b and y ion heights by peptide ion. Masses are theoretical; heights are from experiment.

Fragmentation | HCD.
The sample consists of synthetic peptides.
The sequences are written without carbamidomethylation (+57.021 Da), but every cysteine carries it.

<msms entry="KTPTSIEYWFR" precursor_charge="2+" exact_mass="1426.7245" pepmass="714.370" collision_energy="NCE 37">
<masses>175.119 230.150 258.145 322.187 327.203 508.267 599.798 671.330 800.373 913.457 1000.489 1101.536 1198.589 1299.637</masses>
<heights>237 116 5 87 5 128 61 433 383 230 692 537 999 96</heights>
<ann>"y1" "b2" "b5++" "y2" "b3" "y3" "y9++" "y4" "y5" "y6" "y7" "y8" "y9" "y10"</ann>
</msms>

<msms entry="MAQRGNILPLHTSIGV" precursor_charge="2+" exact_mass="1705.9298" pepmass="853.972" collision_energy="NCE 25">
<masses>476.271 613.330 616.340 666.864 710.380 752.933 766.922 771.393 795.433 823.467 884.477 936.551 1094.614 1231.673</masses>
<heights>93 196 355 590 530 174 848 160 494 733 999 147 299 152</heights>
<ann>"y5" "y6" "b11++" "b12++" "b13++" "y14++" "b14++" "b7" "b15++" "y8" "b8" "y9" "b10" "b11"</ann>
</msms>

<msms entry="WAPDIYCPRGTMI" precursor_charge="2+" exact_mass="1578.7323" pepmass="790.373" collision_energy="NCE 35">
<masses>132.102 258.124 263.142 661.815 674.365 834.396 997.459 1110.543 1225.570 1322.623 1393.660</masses>
<heights>50 119 53 39 506 605 999 603 461 512 36</heights>
<ann>"y1" "b2" "y2" "y11++" "y6" "y7" "y8" "y9" "y10" "y11" "y12"</ann>
</msms>

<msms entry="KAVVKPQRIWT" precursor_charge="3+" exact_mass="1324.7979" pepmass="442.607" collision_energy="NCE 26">
<masses>120.066 200.139 263.689 299.208 306.145 312.216 398.276 400.724 419.229 454.295 464.772 510.837 514.306 563.840 575.330 599.359 603.877 703.389 800.441 928.536 1027.605</masses>
<heights>54 26 2 21 24 6 53 175 3 12 138 14 91 331 13 999 28 18 237 31 13</heights>
<ann>"y1" "b2" "b5++" "b3" "y2" "b6++" "b4" "y6++" "y3" "b8++" "y7++" "b9++" "y8++" "y9++" "y4" "y10++" "b10++" "y5" "y6" "y7" "y8"</ann>
</msms>

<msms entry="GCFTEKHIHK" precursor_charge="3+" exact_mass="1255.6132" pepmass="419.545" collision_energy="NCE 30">
<masses>147.113 218.059 284.172 331.708 396.230 397.256 446.754 520.288 534.315 600.303 662.410 791.452 892.500</masses>
<heights>347 544 310 79 93 135 520 999 232 68 110 154 76</heights>
<ann>"y1" "b2" "y2" "y5++" "y6++" "y3" "y7++" "y8++" "y4" "y9++" "y5" "y6" "y7"</ann>
</msms>

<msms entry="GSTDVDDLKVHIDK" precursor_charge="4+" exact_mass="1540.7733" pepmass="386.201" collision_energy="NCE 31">
<masses>145.061 147.113 256.645 262.140 284.848 306.179 323.191 361.533 370.227 375.224 394.556 426.769 484.282 512.283 541.796 591.330 611.351 648.843 739.446 852.530 1082.584</masses>
<heights>416 999 69 708 816 222 42 50 424 521 72 375 276 488 764 258 668 149 365 50 59</heights>
<ann>"b2" "y1" "y4++" "y2" "y7+++" "y5++" "y8+++" "y9+++" "y6++" "y3" "y10+++" "y7++" "y8++" "y4" "y9++" "y10++" "y5" "y11++" "y6" "y7" "y9"</ann>
</msms>

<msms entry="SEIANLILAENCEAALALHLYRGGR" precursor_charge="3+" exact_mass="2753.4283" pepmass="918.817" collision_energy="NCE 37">
<masses>175.119 217.082 232.140 289.162 330.166 401.203 445.263 486.280 515.246 521.799 578.341 608.326 613.859 628.330 649.378 713.899 721.410 741.414 793.915 850.936 858.469 915.457 950.976 971.553 1007.518 1042.590 1064.060 1120.602 1155.675 1177.624 1213.142 1226.712 1297.749</masses>
<heights>168 999 42 221 433 165 40 37 129 37 44 54 41 228 174 43 58 20 64 260 83 176 462 40 540 59 347 78 31 95 72 41 34</heights>
<ann>"y1" "b2" "y2" "y3" "b3" "b4" "y4" "y8++" "b5" "y9++" "y10++" "y5" "y11++" "b6" "y12++" "y13++" "y6" "b7" "y14++" "y15++" "y7" "y16++" "y17++" "y8" "y18++" "y9" "y19++" "y20++" "y10" "y21++" "y22++" "y11" "y12"</ann>
</msms>

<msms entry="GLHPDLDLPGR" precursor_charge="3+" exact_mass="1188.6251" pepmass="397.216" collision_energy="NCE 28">
<masses>165.100 171.113 175.119 232.140 308.172 329.193 442.277 520.251 633.336 748.362</masses>
<heights>284 43 284 111 255 999 124 72 75 539</heights>
<ann>"y3++" "b2" "y1" "y2" "b3" "y3" "y4" "b5" "b6" "b7"</ann>
</msms>